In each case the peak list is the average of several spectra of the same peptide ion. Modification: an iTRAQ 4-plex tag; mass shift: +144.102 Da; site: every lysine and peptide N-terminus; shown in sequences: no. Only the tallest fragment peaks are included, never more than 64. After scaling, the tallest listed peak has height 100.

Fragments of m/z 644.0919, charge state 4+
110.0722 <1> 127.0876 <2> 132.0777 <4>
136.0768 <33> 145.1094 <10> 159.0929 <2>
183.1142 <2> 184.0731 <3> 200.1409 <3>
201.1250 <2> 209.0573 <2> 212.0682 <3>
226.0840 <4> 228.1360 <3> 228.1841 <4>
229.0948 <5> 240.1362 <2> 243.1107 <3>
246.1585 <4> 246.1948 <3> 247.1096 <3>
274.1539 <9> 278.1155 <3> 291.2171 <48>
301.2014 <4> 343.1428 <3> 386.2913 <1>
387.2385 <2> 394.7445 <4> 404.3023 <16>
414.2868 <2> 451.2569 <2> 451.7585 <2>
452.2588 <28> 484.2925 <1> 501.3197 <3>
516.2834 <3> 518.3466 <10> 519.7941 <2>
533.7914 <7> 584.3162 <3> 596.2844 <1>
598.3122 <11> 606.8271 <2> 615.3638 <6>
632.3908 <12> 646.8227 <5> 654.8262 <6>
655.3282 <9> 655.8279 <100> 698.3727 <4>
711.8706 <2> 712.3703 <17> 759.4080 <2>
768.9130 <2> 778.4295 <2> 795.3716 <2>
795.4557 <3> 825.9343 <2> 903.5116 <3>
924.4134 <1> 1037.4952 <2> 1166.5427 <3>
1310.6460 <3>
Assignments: 291.2171 = y1 +K, 404.3023 = y2 +I, 518.3466 = y3 +N, 632.3908 = y4 +N, 795.4557 = y5 +Y, 274.1539 = b1 +E, 387.2385 = b2 +I, 516.2834 = b3 +E, 394.7445 = b4^2 +K, 903.5116 = b5 +D, 452.2588 = b5^2, 533.7914 = b6^2 +Y, 598.3122 = b7^2 +E, 1310.6460 = b8 +D, 655.8279 = b8^2, 712.3703 = b9^2 +L, 768.9130 = b10^2 +L, 825.9343 = b11^2 +N, 386.2913 = y2-18, 501.3197 = y3-17, 615.3638 = y4-17, 778.4295 = y5-17, 646.8227 = b8-18^2, 246.1585 = a1, 200.1409 = internal LN-28, 228.1360 = internal LN, 229.0948 = internal NN, 243.1107 = internal NQ, 278.1155 = internal YN, 136.0768 = Imm-Y, 145.1094 = tag ion
Putative IDs:
1) EIEKDYEDLLNQYNNIK (confidence 99%)
Formula: C106[13C]9H181N26[15N]3O37; Monoisotopic mass: 2572.3386 Da; Intensity explained: 80%; Bonds covered: 16 of 16

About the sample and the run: Species of origin: Plasmodium falciparum. The fragments were produced by HCD.